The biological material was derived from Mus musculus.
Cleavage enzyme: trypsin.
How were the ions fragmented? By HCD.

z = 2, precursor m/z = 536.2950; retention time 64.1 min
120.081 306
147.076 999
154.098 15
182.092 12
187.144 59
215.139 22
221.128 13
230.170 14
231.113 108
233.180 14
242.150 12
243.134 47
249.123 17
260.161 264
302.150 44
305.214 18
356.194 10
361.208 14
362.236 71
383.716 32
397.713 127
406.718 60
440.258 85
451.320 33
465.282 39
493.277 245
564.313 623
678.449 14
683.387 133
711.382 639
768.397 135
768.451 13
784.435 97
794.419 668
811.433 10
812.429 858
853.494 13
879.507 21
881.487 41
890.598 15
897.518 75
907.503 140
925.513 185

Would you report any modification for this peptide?
Yes. On the peptide: a TMTpro tag on the N-terminus.

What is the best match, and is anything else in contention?
[TMTpro]-GMAFTLQ
Confidence in the match: very high
Also possible: n/a

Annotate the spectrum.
[(147.076, "y1"), (260.161, "y2"), (361.208, "y3"), (362.236, "b1"), (493.277, "b2"), (564.313, "b3"), (711.382, "b4"), (812.429, "b5"), (925.513, "b6"), (242.150, "y2-H2O"), (243.134, "y2-NH3"), (794.419, "b5-H2O"), (907.503, "b6-H2O"), (465.282, "a2"), (683.387, "a4"), (784.435, "a5"), (897.518, "a6"), (187.144, "internal TL-CO"), (215.139, "internal TL"), (221.128, "internal FT-CO"), (231.113, "internal FT-H2O"), (249.123, "internal FT"), (120.081, "immonium F"), (305.214, "cleaved tag")]

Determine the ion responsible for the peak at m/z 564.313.
m/z 564.313 = b3; the first 3 residues (GMA), charge 1+.